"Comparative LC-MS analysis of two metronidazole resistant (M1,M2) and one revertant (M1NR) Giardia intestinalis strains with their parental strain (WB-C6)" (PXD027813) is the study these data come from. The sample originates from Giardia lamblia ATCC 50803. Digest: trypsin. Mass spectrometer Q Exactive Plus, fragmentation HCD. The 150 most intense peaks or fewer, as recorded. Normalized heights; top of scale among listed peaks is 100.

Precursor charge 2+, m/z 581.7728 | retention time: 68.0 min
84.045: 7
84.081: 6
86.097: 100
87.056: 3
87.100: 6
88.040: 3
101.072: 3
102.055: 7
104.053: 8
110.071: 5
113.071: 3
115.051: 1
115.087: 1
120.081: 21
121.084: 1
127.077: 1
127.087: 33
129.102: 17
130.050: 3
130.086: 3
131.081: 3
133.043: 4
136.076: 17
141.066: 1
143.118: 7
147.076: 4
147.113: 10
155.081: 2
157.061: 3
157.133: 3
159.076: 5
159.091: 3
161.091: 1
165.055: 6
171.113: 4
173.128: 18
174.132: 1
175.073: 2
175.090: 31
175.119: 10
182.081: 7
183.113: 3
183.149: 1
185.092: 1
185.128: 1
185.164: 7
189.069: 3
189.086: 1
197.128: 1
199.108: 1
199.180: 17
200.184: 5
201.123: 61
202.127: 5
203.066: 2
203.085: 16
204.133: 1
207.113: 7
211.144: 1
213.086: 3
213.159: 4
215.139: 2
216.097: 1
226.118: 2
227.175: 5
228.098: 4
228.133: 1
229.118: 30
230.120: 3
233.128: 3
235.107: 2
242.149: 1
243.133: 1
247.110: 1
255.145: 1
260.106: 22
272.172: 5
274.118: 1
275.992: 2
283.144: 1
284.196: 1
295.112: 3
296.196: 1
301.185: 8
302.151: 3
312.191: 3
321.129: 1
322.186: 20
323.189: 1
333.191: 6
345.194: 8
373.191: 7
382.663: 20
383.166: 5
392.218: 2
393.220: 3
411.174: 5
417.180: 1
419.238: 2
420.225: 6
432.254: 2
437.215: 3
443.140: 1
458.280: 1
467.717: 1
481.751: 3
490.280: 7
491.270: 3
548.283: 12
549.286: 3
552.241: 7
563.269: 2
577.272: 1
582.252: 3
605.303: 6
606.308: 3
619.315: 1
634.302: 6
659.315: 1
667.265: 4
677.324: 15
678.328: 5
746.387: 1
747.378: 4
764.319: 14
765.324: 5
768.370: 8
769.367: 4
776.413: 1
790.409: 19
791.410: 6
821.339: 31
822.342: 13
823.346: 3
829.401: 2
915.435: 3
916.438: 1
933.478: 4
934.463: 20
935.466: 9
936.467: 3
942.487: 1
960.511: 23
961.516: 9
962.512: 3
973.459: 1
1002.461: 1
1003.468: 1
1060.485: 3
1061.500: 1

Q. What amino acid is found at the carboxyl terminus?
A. R (arginine).

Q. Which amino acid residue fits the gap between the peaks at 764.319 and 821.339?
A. They sit 57.020 apart, and that matches glycine (G) (residue mass 57.021).

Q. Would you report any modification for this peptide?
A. None.

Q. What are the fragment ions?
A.
175.119 → y1 +R
322.186 → y2 +F
437.215 → y3 +D
552.241 → y4 +D
667.265 → y5 +D
764.319 → y6 +P
382.663 → y6^2
821.339 → y7 +G
411.174 → y7^2
467.717 → y8^2 +L
229.118 → b2 +DI
88.040 → a1
201.123 → a2
284.196 → internal ILG
443.140 → internal PDDD
86.097 → Imm-L/I
120.081 → Imm-F
87.100 → Imm-L/I isotope
121.084 → Imm-F isotope
202.127 → a2 isotope
230.120 → b2 isotope
323.189 → y2 isotope
383.166 → y6^2 isotope
765.324 → y6 isotope
822.342 → y7 isotope
823.346 → y7 2nd isotope

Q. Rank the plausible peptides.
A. DILGPDDDFR - almost certain, 99%
Looks chimeric with: AMGLIEGASWK (2+, m/z 581.80): y1 147.113, b2 203.085, b3 260.106, y2 333.191, b4 373.191, y3 420.225, y5 548.283, y6 677.324, y7 790.409, y9 960.511